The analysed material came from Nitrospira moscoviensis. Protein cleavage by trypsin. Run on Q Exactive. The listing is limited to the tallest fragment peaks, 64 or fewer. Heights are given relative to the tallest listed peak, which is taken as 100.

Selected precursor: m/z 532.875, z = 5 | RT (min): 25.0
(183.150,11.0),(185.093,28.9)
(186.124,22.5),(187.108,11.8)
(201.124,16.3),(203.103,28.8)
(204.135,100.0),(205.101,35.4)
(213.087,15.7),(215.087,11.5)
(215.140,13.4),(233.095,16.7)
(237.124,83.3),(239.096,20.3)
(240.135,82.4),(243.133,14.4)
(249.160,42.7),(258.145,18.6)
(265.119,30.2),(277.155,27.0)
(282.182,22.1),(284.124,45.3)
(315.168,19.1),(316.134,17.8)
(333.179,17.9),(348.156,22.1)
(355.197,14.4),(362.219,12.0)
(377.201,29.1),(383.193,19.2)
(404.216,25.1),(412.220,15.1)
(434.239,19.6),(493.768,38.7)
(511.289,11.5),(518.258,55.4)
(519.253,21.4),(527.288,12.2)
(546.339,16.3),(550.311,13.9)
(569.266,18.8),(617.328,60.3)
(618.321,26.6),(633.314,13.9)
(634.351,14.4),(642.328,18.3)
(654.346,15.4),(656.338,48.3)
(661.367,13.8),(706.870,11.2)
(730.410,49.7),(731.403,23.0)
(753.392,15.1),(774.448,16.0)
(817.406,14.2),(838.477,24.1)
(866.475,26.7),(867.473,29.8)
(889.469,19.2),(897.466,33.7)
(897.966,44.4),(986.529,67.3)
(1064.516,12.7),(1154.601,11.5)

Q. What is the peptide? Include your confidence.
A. MTTYLEKPADVKETWHLVNAEGK [almost certain]

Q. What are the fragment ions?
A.
y2 204.135
y6 617.328
y5 518.258
y7 730.410
int PAD 284.124
y16^2 13C 897.966
a2 205.101
y16^2 897.466
y8 867.473
y4 404.216
y2-H2O 186.124
y8^2 434.239
int PADV 383.193
y3-H2O 315.168
y11^2 642.328
y3 333.179
b3-H2O 316.134
b2 233.095
int KPAD 412.220
int EKP 355.197
y11-H2O^2 633.314
y2-NH3 187.108
y10 1154.601
int PADVK 511.289
b2-H2O 215.087

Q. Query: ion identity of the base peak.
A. The peak at m/z 204.135 belongs to y2, i.e. the last 2 residues (GK), charge 1+.

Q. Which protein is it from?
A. Large ribosomal subunit protein uL13 (rplM, A0A0K2GC42), residues 1 to 23.